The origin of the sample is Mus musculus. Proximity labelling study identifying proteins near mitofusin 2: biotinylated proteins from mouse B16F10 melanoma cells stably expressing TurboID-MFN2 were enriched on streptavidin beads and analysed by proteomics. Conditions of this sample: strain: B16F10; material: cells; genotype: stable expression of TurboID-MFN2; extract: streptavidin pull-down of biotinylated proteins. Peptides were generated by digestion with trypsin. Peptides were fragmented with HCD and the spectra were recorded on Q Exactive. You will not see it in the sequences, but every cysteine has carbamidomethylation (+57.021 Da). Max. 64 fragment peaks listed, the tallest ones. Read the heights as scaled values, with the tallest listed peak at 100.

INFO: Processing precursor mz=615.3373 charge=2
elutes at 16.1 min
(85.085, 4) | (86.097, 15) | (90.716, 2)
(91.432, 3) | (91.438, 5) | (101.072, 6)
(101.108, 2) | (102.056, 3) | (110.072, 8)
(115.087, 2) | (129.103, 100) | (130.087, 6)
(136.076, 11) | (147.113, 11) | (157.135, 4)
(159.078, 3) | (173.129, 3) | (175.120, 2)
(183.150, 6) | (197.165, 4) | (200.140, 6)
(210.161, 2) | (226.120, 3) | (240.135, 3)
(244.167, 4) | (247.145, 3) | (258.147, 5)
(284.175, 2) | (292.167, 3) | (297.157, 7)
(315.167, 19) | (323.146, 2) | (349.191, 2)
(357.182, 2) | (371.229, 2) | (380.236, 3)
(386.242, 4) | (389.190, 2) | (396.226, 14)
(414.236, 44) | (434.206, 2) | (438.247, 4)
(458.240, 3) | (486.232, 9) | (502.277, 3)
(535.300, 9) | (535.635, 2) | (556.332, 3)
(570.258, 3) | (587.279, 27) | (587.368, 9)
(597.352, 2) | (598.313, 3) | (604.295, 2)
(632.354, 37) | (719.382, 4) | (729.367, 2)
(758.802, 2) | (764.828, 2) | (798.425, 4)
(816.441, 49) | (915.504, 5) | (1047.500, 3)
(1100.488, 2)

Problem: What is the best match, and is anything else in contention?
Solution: DAKVPSPPPGHK
Conf.: almost certain, 99%

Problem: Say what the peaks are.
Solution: {"y1-H2O+": 129.103, "y8+": 816.441, "b4+": 414.236, "y6+": 632.354, "b3+": 315.167, "b4-H2O+": 396.226, "y1+": 147.113, "y5+": 535.300, "immonium H": 110.072, "b3-H2O+": 297.157, "y1-NH3+": 130.087, "int AK": 200.140, "y9+": 915.504, "y4+": 438.247, "a4+": 386.242, "y8-H2O+": 798.425, "y7+": 719.382, "int PPP": 292.167, "a2+": 159.078, "immonium K": 101.108, "y2+": 284.175}

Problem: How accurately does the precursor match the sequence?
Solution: The m/z calculates to 615.3355, so the error is +2.9 ppm.

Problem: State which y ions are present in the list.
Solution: y1, y2, y4, y5, y6, y7, y8 and y9.